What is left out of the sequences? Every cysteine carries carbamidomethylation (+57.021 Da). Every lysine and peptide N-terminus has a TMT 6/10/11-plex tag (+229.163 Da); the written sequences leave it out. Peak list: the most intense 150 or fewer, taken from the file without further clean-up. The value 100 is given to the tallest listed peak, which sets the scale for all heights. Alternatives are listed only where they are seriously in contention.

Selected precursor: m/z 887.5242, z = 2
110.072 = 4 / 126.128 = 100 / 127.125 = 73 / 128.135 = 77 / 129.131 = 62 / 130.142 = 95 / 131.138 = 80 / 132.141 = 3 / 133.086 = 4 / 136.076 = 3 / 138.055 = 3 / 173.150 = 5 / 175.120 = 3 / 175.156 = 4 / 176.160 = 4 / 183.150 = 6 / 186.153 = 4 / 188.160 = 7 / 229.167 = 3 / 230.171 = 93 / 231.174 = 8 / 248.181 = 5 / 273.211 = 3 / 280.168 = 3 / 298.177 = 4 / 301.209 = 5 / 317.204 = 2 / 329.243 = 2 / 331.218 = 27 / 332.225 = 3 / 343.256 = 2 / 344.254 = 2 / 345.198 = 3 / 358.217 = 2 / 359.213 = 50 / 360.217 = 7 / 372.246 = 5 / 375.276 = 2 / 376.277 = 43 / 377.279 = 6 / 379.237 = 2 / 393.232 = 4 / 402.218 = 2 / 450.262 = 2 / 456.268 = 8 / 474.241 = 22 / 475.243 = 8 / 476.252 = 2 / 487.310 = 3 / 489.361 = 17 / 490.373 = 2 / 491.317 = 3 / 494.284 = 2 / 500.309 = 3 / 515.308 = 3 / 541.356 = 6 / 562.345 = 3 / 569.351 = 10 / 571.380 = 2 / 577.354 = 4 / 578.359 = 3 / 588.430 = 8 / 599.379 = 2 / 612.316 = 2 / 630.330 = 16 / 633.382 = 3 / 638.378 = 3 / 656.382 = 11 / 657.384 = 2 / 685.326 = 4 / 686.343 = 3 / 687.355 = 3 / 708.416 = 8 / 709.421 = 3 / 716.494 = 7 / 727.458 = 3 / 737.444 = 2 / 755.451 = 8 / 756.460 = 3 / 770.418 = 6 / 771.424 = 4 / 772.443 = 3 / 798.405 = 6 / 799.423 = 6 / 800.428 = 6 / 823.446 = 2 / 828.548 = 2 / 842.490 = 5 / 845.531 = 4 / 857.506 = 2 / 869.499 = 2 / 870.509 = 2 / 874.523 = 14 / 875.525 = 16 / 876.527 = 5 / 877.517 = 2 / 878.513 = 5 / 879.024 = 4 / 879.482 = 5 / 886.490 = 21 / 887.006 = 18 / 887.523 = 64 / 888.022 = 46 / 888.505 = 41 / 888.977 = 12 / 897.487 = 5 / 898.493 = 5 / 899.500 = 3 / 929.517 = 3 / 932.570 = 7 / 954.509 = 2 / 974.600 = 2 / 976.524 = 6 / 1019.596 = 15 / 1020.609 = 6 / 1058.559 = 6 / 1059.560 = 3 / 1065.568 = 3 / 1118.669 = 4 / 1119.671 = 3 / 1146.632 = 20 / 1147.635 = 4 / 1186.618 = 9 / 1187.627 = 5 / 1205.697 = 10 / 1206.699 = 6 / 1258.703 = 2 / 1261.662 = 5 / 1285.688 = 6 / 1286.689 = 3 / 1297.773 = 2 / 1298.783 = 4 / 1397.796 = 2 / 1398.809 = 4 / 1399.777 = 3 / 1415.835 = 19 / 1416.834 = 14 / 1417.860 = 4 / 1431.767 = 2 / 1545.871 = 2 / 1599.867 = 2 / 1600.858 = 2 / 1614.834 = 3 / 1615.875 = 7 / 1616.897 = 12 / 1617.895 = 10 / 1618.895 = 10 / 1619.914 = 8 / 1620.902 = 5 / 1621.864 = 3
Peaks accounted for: 126.128 reporter ion | 127.125 reporter ion | 128.135 reporter ion | 129.131 reporter ion | 130.142 reporter ion | 131.138 reporter ion | 132.141 reporter ion+i | 230.171 intact tag | 231.174 intact tag+i | 280.168 PIS-H2O internal | 298.177 PIS internal | 331.218 a1 | 332.225 a1+i | 359.213 b1 | 360.217 b1+i | 376.277 y1 | 377.279 y1+i | 456.268 b2 | 489.361 y2 | 541.356 a3 | 569.351 b3 | 588.430 y3 | 638.378 b4-H2O | 656.382 b4 | 657.384 b4+i | 708.416 y11²⁺ | 716.494 y4 | 727.458 a5 | 737.444 b5-H2O | 755.451 b5 | 756.460 b5+i | 842.490 b6 | 845.531 y5 | 878.513 p-H2O²⁺ | 887.523 p²⁺ | 888.022 p²⁺+i | 929.517 b7 | 932.570 y6 | 1019.596 y7 | 1058.559 b8 | 1059.560 b8+i | 1118.669 y8 | 1119.671 y8+i | 1186.618 b9 | 1187.627 b9+i | 1205.697 y9 | 1206.699 y9+i | 1285.688 b10 | 1286.689 b10+i | 1398.809 y11-NH3 | 1415.835 y11 | 1416.834 y11+i
Suggested sequence: EPISVSSEQVLK [secure, 99%]
Calculated mass: 1773.0290 Da
Mass error: +2.8 ppm
Bond coverage: 11 of 11
Organism: Homo sapiens
Observed mass: 1773.034 Da
Likely interfering peptide: EDPNLVPSISNK/2 at m/z 886.00, with 474.241 b2 | 577.354 y3 | 874.523 y6 | 897.487 b6 | 1297.773 y10

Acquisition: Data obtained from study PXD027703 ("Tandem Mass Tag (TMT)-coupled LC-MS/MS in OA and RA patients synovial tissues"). This one is from Homo sapiens. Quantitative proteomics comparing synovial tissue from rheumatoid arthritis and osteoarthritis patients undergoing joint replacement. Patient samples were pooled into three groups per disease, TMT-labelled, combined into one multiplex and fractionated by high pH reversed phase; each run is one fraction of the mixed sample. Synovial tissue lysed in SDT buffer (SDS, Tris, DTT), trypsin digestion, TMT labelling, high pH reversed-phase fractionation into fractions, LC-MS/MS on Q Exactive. Sample details: run type: fraction series; material: synovial tissue; mixed groups: rheumatoid arthritis pools and osteoarthritis pools; extract: high pH reversed-phase peptide fraction. The peptides result from digestion with trypsin. Recorded with HCD fragmentation (instrument: Q Exactive).